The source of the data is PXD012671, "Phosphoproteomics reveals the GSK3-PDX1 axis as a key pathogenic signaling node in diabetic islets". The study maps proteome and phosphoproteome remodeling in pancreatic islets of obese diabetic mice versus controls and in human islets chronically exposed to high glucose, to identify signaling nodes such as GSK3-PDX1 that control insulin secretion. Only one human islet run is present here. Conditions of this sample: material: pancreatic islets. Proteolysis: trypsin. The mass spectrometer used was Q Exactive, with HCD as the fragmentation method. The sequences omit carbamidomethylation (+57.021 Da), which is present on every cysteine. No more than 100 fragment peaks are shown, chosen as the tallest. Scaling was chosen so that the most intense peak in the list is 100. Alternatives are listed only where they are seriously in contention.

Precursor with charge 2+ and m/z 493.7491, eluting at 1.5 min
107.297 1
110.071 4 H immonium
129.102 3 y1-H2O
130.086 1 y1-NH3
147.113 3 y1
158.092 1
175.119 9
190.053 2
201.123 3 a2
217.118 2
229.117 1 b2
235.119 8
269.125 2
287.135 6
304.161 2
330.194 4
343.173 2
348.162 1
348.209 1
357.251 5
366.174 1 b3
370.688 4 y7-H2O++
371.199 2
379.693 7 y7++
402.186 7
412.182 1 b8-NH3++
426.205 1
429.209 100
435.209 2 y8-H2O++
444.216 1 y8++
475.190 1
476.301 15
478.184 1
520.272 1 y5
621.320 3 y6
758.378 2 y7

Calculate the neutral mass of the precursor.
The expression (m/z − 1.00728) × 2 evaluates to 985.484 Da.

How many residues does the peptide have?
It contains 9 residues.

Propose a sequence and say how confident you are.
1. VEHTNTGTK: 0.99

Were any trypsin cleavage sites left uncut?
Count: 0.

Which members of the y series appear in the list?
y1, y5, y6, y7 and y8.